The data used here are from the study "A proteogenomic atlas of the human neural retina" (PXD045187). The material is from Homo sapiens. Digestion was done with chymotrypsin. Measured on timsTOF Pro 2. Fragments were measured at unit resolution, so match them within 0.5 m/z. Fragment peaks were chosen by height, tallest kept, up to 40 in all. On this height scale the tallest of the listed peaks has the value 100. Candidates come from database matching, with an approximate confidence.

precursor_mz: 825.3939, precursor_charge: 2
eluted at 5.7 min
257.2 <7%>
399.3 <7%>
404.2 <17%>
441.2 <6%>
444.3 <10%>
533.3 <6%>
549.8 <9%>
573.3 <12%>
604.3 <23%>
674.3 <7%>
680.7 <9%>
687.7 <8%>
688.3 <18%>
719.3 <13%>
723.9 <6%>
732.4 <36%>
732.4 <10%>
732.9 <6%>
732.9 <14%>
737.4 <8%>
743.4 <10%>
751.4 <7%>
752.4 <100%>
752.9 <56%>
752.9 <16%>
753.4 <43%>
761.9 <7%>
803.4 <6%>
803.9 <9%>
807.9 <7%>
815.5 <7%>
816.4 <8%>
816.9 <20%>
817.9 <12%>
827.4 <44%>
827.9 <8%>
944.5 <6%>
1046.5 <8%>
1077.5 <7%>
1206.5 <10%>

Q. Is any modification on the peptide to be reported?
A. No modifications to list.

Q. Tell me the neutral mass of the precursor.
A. Neutral mass = 2 × (m/z − 1.00728) = 1648.773 Da.

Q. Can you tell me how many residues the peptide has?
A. Number of residues: 14.

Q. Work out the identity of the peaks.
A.
404.2  y3 +EKQ
533.3  y4 +E
604.3  y5 +A
719.3  y6 +D
1077.5  y9 +TKE
1206.5  y10 +E
732.4  y12++ +KE
444.3  b4
573.3  b5 +E
674.3  b6 +T
1046.5  b9 +KED
688.3  b12++ +AEE
752.4  b13++ +K
257.2  y2-H2O
816.4  p-H2O++

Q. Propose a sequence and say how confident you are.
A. {"SVKEETKEDAEEKQ": "99%"}